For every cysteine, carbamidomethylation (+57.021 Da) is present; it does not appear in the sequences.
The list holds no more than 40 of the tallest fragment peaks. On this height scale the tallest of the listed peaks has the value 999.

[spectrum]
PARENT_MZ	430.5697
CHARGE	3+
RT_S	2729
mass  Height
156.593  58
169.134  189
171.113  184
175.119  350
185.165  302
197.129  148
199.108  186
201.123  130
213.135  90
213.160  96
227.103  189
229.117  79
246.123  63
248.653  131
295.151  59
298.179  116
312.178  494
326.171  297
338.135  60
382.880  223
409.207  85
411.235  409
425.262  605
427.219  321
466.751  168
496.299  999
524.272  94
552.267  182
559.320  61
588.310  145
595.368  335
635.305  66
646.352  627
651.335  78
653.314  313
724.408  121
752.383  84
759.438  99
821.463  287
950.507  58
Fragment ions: y1 +R (175.119); y2 +H (312.178); y2++ (156.593); y3 +I (425.262); y3++ (213.135); y4 +A (496.299); y4++ (248.653); y5 +V (595.368); y6 +E (724.408); y7 +P (821.463); y7++ (411.235); y8 +E (950.507); y10+++ +PV (382.880); y2-NH3 (295.151); y8-H2O++ (466.751); int. PV-CO (169.134); int. VA (171.113); int. PV (197.129); int. EP-CO (199.108); int. VE-CO (201.123); int. EP (227.103); int. VE (229.117); int. PVE (326.171); int. PVEPE (552.267); int. PVEPEV (651.335)
Proposed sequence: [Acetyl]-TPVEPEVAIHR (confidence 0.90)
Mass error: +7.5 ppm
Explained intensity: 70%
Bond coverage: 9 of 10
From protein: Small ribosomal subunit protein uS10 (RPS20, P60866)
Protein's organism: Homo sapiens
Residues whose order the peaks leave open: P2-V3

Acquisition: The sample derives from Homo sapiens. The sample: run type: fraction series; strain: HEK293; material: cells; dose: 250 µg peptide; fraction: 04. The protease used was trypsin. Acquired with HCD fragmentation.